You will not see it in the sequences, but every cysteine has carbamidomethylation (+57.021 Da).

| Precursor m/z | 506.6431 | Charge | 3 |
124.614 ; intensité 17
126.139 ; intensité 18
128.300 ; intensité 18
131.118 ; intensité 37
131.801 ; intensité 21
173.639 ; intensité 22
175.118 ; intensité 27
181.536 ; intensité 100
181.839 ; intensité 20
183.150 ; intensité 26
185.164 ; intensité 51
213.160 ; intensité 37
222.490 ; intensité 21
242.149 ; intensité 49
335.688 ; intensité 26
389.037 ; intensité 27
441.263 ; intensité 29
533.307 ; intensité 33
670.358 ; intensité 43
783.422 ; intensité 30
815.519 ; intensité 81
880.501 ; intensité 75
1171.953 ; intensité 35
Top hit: LQLVLAPLHSLASR - 90%
Modified residues: none | Precursor mass error: -1.0 ppm | Matched intensity: 30% | Cleavages seen: 5 of 13 | Protein: Epidermal growth factor-like protein 7 (Egfl7, Q9QXT5) | Position in protein: 216-229 | Precursor neutral mass: 1516.907 Da
Fragment matches:
y1	175.118
y5	533.307
y6	670.358
y6(2+)	335.688
y8	880.501
b2	242.149

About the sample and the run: Taxonomy: Mus musculus. The study asks how loss of the microfibril protein MFAP-2 affects the extracellular matrix in fibrotic mouse liver. Livers from Mfap2 knockout mice and wild-type littermates, both given carbon tetrachloride (CCl4) for 8 weeks, were decellularized, and the insoluble matrisome of the scaffolds was compared by label-free proteomics. Sample conditions: material: liver extracellular matrix scaffold; genotype: wild type (Mfap2+/+ littermate); treatment: carbon tetrachloride (CCl4) injection; time: 8 weeks of CCl4; extract: decellularized insoluble matrix, in-solution digest. Proteins were subjected to digestion with trypsin. Measured on LTQ Orbitrap Elite (HCD).